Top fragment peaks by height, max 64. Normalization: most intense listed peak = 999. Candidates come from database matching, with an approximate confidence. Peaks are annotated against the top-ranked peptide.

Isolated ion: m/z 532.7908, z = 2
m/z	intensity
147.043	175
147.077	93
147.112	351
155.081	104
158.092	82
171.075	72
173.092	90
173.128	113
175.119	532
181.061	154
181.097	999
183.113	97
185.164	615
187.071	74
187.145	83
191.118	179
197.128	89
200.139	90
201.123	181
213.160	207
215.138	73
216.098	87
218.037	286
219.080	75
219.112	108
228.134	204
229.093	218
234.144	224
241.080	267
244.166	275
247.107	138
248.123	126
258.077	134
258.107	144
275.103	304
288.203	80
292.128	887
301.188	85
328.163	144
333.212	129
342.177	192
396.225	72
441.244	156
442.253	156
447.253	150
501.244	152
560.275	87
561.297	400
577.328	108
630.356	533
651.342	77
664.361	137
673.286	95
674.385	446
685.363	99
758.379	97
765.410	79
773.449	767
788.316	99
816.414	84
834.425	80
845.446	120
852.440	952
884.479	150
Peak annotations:
mz,ion
147.112,y1
234.144,y2
275.103,b2-NH3
292.128,b2
328.163,NNV internal
333.212,y3
342.177,INN internal
441.244,VINN internal
442.253,y8-H2O^2
447.253,y4
561.297,y5
674.385,y6
773.449,y7
884.479,y8-NH3
Putative IDs:
1. YQVINNVSK 99%
PTMs: none | Formula: C47H77N13O15 | Theoretical neutral mass: 1063.5662 Da | Bonds covered: 7 of 8 | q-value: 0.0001 | Source protein: Anoctamin-6 (ANO6, Q4KMQ2) | Protein positions: 221-229 | Species: Homo sapiens | Observed mass: 1063.567 Da

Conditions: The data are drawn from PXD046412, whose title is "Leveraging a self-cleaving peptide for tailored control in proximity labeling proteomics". Taxon: Homo sapiens. Sample details: material: cells; extract: streptavidin pull-down of biotinylated proteins. The protein sample was treated with trypsin for digestion. The mass spectrometer was Q Exactive HF. Peaks come from MaxQuant's processed lists, in which most multiply charged fragments are given as 1+.